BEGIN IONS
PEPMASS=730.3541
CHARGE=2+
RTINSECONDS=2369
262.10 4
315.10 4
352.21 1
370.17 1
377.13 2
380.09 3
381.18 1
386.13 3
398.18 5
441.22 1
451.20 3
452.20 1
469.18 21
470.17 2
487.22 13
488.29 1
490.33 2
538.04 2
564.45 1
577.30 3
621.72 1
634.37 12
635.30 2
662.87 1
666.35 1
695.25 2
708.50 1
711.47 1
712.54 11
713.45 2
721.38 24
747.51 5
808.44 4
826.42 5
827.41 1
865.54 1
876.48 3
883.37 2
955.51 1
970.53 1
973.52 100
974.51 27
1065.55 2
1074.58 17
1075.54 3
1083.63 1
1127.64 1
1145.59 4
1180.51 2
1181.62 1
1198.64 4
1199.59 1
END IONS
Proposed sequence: AGADATPELGSIDSR
Certainty: 99%
Alternatives: none found
Modified residues: none; Theoretical neutral mass: 1458.6951 Da; Error: -1.0 ppm; Explained intensity: 83%; Bonds covered: 9 of 14; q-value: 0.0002; From protein: Metal ABC transporter permease (JK351_13250, A0A8T5CPW4); Location: 316-330; Protein's organism: Haloferax volcanii; Precursor neutral mass: 1458.694 Da; Residues whose order the peaks leave open: A1-D4, I12-D13, S14-R15
Marked peaks: 262.10 is y2; 315.10 is b4; 386.13 is b5; 469.18 is b6-H2O; 487.22 is b6; 488.29 is b6 13C; 490.33 is y4; 577.30 is y5; 634.37 is y6; 635.30 is y6 13C; 695.25 is b8-H2O; 721.38 is precursor-H2O++; 747.51 is y7; 808.44 is b9-H2O; 826.42 is b9; 827.41 is b9 13C; 876.48 is y8; 973.52 is y9; 974.51 is y9 13C; 1074.58 is y10; 1075.54 is y10 13C; 1145.59 is y11; 1180.51 is b13-H2O; 1181.62 is b13-H2O 13C; 1198.64 is b13; 1199.59 is b13 13C

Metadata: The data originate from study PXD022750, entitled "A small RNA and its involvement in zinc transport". The sample material stems from Haloferax volcanii. Cells lysed by sonication; cytosolic and membrane fractions separated by ultracentrifugation; 20 µg protein by 1D SDS-PAGE, 10 gel slices, in-gel trypsin digestion; C18 nano-LC (EASY-nLC II), 86 min gradient, LTQ Orbitrap Velos Pro, label-free. Sample details: strain: H66; genotype: wild type; material: cells; extract: cytosolic fraction; medium: Hv-Ca medium with uracil; time: exponential phase (OD650 0.6-0.74). Enzyme: trypsin. The spectra come from LTQ Orbitrap Velos, and fragmentation was by CID. The fragment scans are low resolution (about ±0.5 m/z).